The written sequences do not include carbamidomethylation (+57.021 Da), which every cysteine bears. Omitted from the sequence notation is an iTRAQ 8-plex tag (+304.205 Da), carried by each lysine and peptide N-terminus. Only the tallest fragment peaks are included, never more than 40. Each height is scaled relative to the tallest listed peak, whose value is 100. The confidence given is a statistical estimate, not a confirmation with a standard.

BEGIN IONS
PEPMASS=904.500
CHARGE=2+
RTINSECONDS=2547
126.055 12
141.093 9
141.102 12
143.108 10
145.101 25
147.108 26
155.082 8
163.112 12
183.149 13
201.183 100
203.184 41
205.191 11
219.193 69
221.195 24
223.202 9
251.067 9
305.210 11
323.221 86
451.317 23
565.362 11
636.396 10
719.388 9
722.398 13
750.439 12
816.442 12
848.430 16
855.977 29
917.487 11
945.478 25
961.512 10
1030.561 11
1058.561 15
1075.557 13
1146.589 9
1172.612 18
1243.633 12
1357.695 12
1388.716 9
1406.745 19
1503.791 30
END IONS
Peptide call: PPSTEELNANK (99%)
Chemical formula: C64[13C]14H130N20[15N]2O26
Share of listed intensity explained: 25%
Bond coverage: 7 of 10
Specificity: one end was not made by the enzyme
Stretches of unproven order: P2-E5
Fragment assignments: 305.21: cleaved tag | 451.32: y1 | 565.36: y2 | 636.40: y3 | 750.44: y4 | 816.44: b5 | 917.49: a6 | 945.48: b6 | 1058.56: b7 | 1172.61: b8 | 1243.63: b9 | 1357.70: b10 | 1388.72: y10-H2O | 1406.75: y10

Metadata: Species sampled: Capra hircus. Conditions of this sample: strain: Anhui white goat; material: ovary; itraq mix: prepubertal and pubertal ovaries. Protease: trypsin. Run on Q Exactive HF.